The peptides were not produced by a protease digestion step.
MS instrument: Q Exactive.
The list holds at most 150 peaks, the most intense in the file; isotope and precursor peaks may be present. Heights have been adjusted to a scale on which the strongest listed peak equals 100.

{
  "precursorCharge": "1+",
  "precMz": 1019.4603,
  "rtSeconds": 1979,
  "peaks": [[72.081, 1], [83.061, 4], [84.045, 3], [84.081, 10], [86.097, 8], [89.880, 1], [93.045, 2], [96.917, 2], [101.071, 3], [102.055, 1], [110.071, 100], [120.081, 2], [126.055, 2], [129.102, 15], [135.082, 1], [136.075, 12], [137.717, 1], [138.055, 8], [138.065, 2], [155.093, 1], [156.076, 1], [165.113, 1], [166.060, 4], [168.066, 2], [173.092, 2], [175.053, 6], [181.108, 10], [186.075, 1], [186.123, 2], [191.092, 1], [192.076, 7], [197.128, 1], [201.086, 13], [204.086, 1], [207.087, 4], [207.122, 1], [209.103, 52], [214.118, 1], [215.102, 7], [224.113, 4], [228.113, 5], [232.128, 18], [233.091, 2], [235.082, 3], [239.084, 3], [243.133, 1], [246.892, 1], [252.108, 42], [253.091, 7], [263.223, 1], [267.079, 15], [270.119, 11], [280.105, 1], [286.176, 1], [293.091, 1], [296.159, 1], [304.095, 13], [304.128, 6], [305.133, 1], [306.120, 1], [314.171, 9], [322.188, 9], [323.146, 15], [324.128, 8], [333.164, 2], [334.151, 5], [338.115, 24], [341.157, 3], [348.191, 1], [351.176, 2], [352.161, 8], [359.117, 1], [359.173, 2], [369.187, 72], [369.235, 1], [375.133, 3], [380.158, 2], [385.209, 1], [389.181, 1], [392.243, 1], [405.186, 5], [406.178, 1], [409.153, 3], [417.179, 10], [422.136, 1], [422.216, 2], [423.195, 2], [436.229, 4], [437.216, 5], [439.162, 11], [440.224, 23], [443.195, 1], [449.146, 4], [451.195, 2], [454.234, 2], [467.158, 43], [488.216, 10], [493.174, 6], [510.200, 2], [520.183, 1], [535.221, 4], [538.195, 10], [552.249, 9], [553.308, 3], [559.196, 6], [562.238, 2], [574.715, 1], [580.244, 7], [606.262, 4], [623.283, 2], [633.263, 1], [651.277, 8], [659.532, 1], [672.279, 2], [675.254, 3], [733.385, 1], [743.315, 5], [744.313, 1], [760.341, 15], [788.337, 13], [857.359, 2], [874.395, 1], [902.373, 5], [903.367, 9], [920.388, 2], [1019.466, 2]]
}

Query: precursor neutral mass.
The neutral mass is 1018.453 Da, from (m/z − 1.00728) × 1.

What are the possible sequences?
YCAEIAHNV
Probability correct: 99%
Alternatives: n/a

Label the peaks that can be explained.
y2	232.128
y3	369.187
y4	440.224
y5	553.308
b2	267.079
b3	338.115
b4	467.158
b5	580.244
b6	651.277
b7	788.337
b8	902.373
y2-H2O	214.118
y3-H2O	351.176
y4-H2O	422.216
y4-NH3	423.195
b4-H2O	449.146
b6-H2O	633.263
a2	239.084
a4	439.162
a5	552.249
a6	623.283
a7	760.341
AE-CO internal	173.092
CA internal	175.053
AH-CO internal	181.108
AE internal	201.086
AH internal	209.103
HN-CO internal	224.113
EI internal	243.133
HN internal	252.108
AEI-H2O internal	296.159
CAE internal	304.095
AEI internal	314.171
IAH internal	322.188
AHN internal	323.146
AEIA internal	385.209
CAEI internal	417.179
IAHN internal	436.229
imm(V)	72.081
imm(E-H2O)	84.045
imm(L/I)	86.097
imm(E)	102.055
imm(H)	110.071
imm(Y)	136.075

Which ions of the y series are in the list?
y2, y3, y4 and y5.

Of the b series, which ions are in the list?
b2, b3, b4, b5, b6, b7 and b8.

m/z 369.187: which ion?
Ion y3 is the peak at m/z 369.187: the last 3 residues (HNV), charge 1+.

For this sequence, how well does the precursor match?
Against the calculated m/z of 1019.4615, the error is -1.2 ppm.